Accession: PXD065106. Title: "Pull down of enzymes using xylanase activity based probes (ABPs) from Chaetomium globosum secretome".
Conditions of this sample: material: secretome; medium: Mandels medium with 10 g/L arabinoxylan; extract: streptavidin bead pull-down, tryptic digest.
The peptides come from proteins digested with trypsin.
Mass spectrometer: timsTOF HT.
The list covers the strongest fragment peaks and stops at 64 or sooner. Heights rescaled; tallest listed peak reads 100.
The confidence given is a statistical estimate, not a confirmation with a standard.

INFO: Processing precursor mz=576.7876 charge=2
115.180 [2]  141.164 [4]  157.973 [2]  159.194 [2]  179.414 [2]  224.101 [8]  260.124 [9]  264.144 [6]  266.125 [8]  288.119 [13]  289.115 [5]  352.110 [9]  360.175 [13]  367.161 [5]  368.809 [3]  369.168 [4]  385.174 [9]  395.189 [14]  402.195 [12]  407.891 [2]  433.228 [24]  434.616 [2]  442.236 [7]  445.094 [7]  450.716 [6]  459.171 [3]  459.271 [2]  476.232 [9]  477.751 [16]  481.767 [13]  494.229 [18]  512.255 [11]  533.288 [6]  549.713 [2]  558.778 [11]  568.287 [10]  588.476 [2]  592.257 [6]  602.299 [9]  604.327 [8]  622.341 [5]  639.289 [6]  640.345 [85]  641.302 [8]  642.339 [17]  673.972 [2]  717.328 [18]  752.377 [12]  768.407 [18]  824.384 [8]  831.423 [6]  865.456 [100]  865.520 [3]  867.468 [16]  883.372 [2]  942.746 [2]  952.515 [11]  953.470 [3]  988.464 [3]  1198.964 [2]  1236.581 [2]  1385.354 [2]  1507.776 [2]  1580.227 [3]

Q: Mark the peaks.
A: 442.236 -> y4; 640.345 -> y6; 768.407 -> y7; 865.456 -> y8; 433.228 -> y8^2; 512.255 -> y10^2; 288.119 -> b3; 385.174 -> b4; 622.341 -> y6-H2O; 367.161 -> b4-H2O; 988.464 -> b10-H2O; 260.124 -> a3

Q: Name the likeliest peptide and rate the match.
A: [Acetyl]-SASPQPTHSAK
Certainty: 95%

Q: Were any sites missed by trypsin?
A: Count: 0.

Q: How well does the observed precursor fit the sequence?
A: From the calculated m/z, 576.7858, an error of +3.1 ppm follows.

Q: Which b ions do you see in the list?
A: b3 and b4.

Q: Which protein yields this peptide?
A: K Homology domain-containing protein (CHGG_00920, Q2HFT4), residues 2 to 12.